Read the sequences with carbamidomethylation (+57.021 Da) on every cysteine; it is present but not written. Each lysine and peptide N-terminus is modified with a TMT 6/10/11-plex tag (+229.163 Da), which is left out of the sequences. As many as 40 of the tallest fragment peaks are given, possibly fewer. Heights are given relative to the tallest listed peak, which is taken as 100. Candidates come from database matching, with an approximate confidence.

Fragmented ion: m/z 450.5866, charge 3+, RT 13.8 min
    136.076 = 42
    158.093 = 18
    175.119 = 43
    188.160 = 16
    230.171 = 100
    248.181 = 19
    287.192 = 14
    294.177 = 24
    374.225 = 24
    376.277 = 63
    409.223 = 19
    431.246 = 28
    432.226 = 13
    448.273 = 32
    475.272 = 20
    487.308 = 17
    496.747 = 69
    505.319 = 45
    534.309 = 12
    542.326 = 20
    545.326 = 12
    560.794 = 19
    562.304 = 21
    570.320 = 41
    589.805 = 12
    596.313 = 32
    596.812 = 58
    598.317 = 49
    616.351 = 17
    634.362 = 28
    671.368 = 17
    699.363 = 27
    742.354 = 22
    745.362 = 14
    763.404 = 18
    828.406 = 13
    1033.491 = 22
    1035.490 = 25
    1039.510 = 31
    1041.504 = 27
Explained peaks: y1 (376.277), y2 (505.319), y3 (634.362), y4 (763.404), b1 (287.192), b2 (374.225), b3 (431.246), b4 2+ (294.177), y2-H2O (487.308), y3-H2O (616.351), b4-NH3 (570.320), b5-NH3 (699.363), b6-NH3 (828.406), tag ion (230.171)
ID: GSGREEEK
Chance of being right: 0.99
Modifications: only the fixed ones; Theoretical neutral mass: 1348.7352 Da; Mass error: +2.0 ppm; Intensity explained: 40%; Observed mass: 1348.738 Da; Order not shown by the fragments: none

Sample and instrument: Species: Mus musculus. Sample details: material: spinal cord, Triton X-100 insoluble fraction; extract: 0.5% Triton X-100 insoluble fraction. Peptides were produced with trypsin as the protease. The data come from Orbitrap Fusion Lumos.